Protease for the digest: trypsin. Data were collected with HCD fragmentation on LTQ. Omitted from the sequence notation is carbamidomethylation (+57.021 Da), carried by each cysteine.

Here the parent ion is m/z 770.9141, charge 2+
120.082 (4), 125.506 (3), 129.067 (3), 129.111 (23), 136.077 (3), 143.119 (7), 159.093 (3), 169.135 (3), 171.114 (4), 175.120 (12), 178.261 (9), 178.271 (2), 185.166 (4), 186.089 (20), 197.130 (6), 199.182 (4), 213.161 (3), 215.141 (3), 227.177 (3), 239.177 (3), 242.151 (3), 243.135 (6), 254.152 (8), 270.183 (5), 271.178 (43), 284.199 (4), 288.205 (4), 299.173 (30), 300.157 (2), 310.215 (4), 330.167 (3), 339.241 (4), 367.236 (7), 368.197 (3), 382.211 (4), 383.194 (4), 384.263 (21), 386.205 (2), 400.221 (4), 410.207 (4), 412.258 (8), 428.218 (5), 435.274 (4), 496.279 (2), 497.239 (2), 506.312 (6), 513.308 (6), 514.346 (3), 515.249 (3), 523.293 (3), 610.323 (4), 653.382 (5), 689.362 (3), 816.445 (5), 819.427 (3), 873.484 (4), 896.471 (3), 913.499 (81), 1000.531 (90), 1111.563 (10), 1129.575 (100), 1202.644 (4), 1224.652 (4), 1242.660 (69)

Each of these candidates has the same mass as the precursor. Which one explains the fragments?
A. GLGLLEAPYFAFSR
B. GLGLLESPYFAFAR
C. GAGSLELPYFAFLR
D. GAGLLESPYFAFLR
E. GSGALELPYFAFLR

The answer is GAGLLESPYFAFLR, option D.

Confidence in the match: 99%
Matched peaks: y9 = 1129.575; y8 = 1000.531; y7 = 913.499; y10 = 1242.660; y2-17 = 271.178; b4 = 299.173; a5 = 384.263; b3 = 186.089; y1 = 175.120; y9-18 = 1111.563; b5 = 412.258; internal GL-28 = 143.119; internal LE = 243.135; y4 = 506.312; y5 = 653.382; y6 = 816.445; internal GLL = 284.199; y3 = 435.274; b7-18 = 610.323; y2 = 288.205; internal LL-28 = 199.182; y10-18 = 1224.652; imm. F = 120.082; internal GL = 171.114; internal LL = 227.177; y7-17 = 896.471; b2 = 129.067; internal AGL = 242.151; b6-18 = 523.293; imm. Y = 136.077; internal LE-28 = 215.141; internal LES = 330.167